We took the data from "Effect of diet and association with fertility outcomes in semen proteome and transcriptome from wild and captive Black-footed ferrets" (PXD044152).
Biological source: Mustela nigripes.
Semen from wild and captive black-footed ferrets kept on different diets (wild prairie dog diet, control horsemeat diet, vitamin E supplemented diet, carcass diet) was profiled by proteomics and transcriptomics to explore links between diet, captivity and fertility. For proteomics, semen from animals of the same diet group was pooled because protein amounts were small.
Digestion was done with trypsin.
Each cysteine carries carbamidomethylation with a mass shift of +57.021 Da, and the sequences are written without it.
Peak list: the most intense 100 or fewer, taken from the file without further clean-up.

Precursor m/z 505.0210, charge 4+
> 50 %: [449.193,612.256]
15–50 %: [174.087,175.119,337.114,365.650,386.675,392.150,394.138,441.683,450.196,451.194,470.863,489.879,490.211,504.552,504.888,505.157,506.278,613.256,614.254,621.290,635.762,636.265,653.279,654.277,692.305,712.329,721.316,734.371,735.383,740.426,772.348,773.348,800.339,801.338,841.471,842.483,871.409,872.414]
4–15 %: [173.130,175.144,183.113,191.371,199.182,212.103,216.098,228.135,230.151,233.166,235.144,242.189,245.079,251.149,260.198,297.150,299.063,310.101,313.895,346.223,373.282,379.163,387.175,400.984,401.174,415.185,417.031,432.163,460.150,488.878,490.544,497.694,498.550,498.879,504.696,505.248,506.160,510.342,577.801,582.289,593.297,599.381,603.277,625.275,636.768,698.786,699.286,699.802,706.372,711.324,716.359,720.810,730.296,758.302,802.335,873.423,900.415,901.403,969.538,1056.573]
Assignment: TKDEFLINSQTTEHIIK (prob. 99%)
PTMs: none; Calculated mass: 2016.0528 Da; Bond coverage: 10 of 16; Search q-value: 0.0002; Neutral mass: 2016.055 Da
Assigned peaks: {"260.198": "y2", "373.282": "y3", "510.342": "y4", "740.426": "y6", "841.471": "y7", "969.538": "y8", "1056.573": "y9", "230.151": "b2", "621.290": "b5", "734.371": "b6", "242.189": "y2-H2O", "603.277": "b5-H2O", "716.359": "b6-H2O", "593.297": "a5"}